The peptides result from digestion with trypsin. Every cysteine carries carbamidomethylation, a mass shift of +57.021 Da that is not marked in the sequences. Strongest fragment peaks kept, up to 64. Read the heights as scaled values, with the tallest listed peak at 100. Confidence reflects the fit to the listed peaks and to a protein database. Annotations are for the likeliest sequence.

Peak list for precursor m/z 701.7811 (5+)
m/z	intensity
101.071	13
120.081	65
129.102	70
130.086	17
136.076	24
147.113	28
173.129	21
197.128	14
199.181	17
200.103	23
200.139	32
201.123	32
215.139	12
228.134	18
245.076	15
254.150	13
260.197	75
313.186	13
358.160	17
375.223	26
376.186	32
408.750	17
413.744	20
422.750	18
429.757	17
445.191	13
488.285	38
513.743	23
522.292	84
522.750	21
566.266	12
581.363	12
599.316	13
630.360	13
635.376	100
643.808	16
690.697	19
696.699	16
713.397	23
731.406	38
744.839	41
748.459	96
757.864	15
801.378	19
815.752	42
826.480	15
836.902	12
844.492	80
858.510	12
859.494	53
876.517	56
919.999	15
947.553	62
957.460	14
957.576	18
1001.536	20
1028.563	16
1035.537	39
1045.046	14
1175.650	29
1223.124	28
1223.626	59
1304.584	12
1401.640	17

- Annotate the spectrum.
  635.376 y(5); 748.459 y(6); 522.292 y(4); 844.492 b(8); 260.197 y(2); 129.102 y(1)-H2O; 120.081 imm. F; 947.553 y(8); 1223.626 b(22)(2+) M+1; 876.517 y(7); 859.494 y(7)-NH3; 815.752 b(22)(3+); 1035.537 b(19)-H2O(2+); 731.406 b(7); 201.123 VT internal; 376.186 IFD internal; 1223.124 b(22)(2+); 147.113 y(1); 375.223 y(3); 136.076 imm. Y; 713.397 b(7)-H2O; 200.103 AQ internal; 173.129 VT-CO internal; 413.744 b(8)-H2O(2+); 957.576 b(9); 422.750 b(8)(2+); 130.086 y(1)-NH3; 358.160 IED internal; 429.757 y(7)-H2O(2+); 696.699 b(19)(3+); 826.480 b(8)-H2O; 245.076 ED internal; 197.128 TL-H2O internal; 254.150 PGV internal; 313.186 LAQ internal; 101.071 imm. Q; 630.360 b(6); 445.191 SIED internal; 215.139 TL internal; 858.510 y(7)-H2O; 581.363 PGVTLI internal

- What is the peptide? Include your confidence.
  FTKPGVTLISPPPHHDIYSIEDLAQLIFDLK (99%)

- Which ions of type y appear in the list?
  y1, y2, y3, y4, y5, y6, y7 and y8.

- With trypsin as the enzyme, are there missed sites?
  No missed cleavages.

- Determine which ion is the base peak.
  The ion y(5) gives the peak at m/z 635.376; it corresponds to the last 5 residues (IFDLK), charge 1+.